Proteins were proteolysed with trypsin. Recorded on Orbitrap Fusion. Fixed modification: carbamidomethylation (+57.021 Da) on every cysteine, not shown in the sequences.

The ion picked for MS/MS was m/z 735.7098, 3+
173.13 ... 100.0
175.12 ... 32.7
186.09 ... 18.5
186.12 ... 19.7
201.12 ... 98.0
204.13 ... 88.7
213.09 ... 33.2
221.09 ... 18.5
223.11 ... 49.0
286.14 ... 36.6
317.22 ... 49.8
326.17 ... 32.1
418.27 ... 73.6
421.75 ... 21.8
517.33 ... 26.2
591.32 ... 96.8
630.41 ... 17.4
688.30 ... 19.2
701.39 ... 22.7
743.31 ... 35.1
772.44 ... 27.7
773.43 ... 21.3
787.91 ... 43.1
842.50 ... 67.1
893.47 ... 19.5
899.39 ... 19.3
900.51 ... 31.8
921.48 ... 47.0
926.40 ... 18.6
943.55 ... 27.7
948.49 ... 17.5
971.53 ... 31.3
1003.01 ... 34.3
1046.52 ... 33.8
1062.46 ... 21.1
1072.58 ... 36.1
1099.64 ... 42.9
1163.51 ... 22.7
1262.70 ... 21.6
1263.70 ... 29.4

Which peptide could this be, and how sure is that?
LSYGGAQEHYGVTPDIVTLGK
Estimated confidence: 0.99

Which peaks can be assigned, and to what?
173.13: a2, 201.12: b2, 204.13: y2, 418.27: y4, 842.50: y8, 317.22: y3, 921.48: y18 2+, 1099.64: y11, 1003.01: y19 2+, 1046.52: y20 2+, 213.09: int(PD), 326.17: int(PDI), 1263.70: y12 13C, 943.55: y9, 517.33: y5, 1163.51: b11, 421.75: y8 2+, 1262.70: y12, 186.12: y2-H2O, 926.40: b9-NH3, 186.09: int(GGA), 221.09: int(YG), 630.41: y6